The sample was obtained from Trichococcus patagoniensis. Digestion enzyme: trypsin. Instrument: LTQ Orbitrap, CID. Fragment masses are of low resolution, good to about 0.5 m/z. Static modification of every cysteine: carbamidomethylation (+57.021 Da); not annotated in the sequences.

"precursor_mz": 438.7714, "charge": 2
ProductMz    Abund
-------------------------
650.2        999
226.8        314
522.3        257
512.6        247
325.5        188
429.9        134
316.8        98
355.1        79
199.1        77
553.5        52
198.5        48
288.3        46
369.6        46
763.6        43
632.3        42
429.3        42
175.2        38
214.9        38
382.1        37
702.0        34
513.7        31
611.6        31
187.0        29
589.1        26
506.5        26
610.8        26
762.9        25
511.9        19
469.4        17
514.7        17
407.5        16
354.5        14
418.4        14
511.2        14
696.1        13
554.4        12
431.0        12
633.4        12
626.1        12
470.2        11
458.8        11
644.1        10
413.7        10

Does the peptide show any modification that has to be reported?
No, there is none to report.

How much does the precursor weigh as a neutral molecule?
(m/z − 1.00728) × 2 = 875.528 Da.

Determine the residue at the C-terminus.
Arginine [R].

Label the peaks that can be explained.
288.3 [y2]; 522.3 [y4]; 650.2 [y5]; 325.5 [y5²⁺]; 382.1 [y6²⁺]; 226.8 [b2]; 355.1 [b3]; 589.1 [b5]; 632.3 [y5-H2O]; 316.8 [y5-H2O²⁺]; 199.1 [a2]; 429.9 [parent-H2O²⁺]; 633.4 [y5-H2O+i]

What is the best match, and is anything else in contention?
ILQSFIR
Conf.: 0.98
Alternative assignments: none close